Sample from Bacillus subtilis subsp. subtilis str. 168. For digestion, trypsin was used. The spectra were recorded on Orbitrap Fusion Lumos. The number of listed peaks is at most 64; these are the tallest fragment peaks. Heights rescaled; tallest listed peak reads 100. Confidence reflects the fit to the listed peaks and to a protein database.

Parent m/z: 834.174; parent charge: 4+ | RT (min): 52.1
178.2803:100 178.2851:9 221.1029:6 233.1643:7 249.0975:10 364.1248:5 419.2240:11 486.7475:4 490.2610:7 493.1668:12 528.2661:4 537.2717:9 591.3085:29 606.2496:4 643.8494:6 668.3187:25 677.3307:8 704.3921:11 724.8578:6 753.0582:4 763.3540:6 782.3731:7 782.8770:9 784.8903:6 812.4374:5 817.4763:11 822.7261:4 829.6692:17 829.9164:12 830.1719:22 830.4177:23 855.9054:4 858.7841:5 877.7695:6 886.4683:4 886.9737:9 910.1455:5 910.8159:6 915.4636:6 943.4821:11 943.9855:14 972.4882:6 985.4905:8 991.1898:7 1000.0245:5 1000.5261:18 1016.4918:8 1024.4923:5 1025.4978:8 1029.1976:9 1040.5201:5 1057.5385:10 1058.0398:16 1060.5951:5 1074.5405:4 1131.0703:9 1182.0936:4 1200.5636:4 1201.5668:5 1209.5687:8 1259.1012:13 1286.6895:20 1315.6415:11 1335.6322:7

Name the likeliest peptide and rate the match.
{"[Gln->pyro-Glu]-QHDELRPITFDLDFISHPEGSVLITAGNTK": "very strong, 99%"}

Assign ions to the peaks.
| m/z | ion |
|---|---|
| 419.22 | y4 |
| 490.26 | y5 +A |
| 591.31 | y6 +T |
| 704.39 | y7 +I |
| 817.48 | y8 +L |
| 1060.60 | y11 +GSV |
| 1286.69 | y13 +PE |
| 643.85 | y13^2+ |
| 812.44 | y16^2+ +ISH |
| 943.48 | y18^2+ +DF |
| 1000.02 | y19^2+ +L |
| 1057.54 | y20^2+ +D |
| 1131.07 | y21^2+ +F |
| 910.15 | y25^3+ |
| 1029.20 | y28^3+ +DEL |
| 249.10 | b2 +[Gln->pyro-Glu]-QH |
| 364.12 | b3 +D |
| 493.17 | b4 +E |
| 606.25 | b5 +L |
| 972.49 | b8 +RPI |
| 486.75 | b8^2+ |
| 537.27 | b9^2+ +T |
| 1335.63 | b11 +FD |
| 668.32 | b11^2+ |
| 724.86 | b12^2+ +L |
| 782.37 | b13^2+ +D |
| 855.91 | b14^2+ +F |
| 1024.49 | b17^2+ +ISH |
| 1209.57 | b21^2+ |
| 1259.10 | b22^2+ +V |
| 1315.64 | b23^2+ +L |
| 528.27 | b9-H2O^2+ |
| 1200.56 | b21-H2O^2+ |
| 221.10 | a2 |
| 829.67 | precursor-H2O^4+ |
| 829.92 | precursor-NH3^4+ |
| 782.88 | b13^2+ isotope |
| 830.17 | precursor-NH3^4+ isotope |
| 830.42 | precursor-NH3^4+ 2nd isotope |
| 943.99 | y18^2+ isotope |
| 1058.04 | y20^2+ isotope |